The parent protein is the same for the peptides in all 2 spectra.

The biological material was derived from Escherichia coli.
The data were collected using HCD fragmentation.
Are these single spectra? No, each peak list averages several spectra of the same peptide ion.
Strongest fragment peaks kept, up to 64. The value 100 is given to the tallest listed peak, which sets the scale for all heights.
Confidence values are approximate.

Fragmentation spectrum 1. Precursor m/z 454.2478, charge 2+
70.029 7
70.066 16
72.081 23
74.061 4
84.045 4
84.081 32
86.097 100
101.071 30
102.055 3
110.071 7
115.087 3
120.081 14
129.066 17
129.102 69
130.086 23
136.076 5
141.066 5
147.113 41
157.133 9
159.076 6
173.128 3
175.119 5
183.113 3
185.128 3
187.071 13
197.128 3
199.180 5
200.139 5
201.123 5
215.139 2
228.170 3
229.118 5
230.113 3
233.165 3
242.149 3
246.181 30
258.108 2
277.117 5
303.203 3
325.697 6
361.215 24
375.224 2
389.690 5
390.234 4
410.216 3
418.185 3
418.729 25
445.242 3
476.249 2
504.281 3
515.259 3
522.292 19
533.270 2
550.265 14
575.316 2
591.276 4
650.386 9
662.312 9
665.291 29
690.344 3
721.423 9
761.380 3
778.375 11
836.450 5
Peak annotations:
m/z 147.113: y1
m/z 246.181: y2
m/z 375.224: y3
m/z 522.292: y4
m/z 650.386: y5
m/z 325.697: y5^2
m/z 721.423: y6
m/z 361.215: y6^2
m/z 836.450: y7
m/z 418.729: y7^2
m/z 187.071: b2
m/z 258.108: b3
m/z 533.270: b5
m/z 662.312: b6
m/z 761.380: b7
m/z 129.102: y1-H2O
m/z 130.086: y1-NH3
m/z 228.170: y2-H2O
m/z 504.281: y4-H2O
m/z 410.216: y7-NH3^2
m/z 515.259: b5-H2O
m/z 159.076: a2
m/z 230.113: a3
m/z 445.242: p-H2O^2
m/z 476.249: AKFE internal
m/z 72.081: Imm-V
m/z 84.045: Imm-E-H2O
m/z 84.081: Imm-K-NH3
m/z 102.055: Imm-E
m/z 120.081: Imm-F
Proposed sequence: AN[Deamidated]AKFEVK, 99%

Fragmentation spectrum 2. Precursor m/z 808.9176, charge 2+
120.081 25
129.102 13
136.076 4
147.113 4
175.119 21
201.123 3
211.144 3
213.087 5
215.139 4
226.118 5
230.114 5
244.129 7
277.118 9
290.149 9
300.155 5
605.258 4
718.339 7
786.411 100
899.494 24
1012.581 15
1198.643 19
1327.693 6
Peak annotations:
m/z 175.119: y1
m/z 786.411: y7
m/z 899.494: y8
m/z 1012.581: y9
m/z 1198.643: y11
m/z 290.149: b3
m/z 605.258: b6
m/z 718.339: b7
m/z 1327.693: b13
m/z 211.144: IP internal
m/z 277.118: FE internal
m/z 300.155: GEL internal
m/z 120.081: Imm-F
Proposed sequence: AAFEGELIPASQIDR, 99%

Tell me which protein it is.
Large ribosomal subunit protein uL10 (rplJ, P0A7J3).

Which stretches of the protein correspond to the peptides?
ANAKFEVK (102-109), AAFEGELIPASQIDR (111-125).

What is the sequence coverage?
That is 23 of 165 residues, so 14%.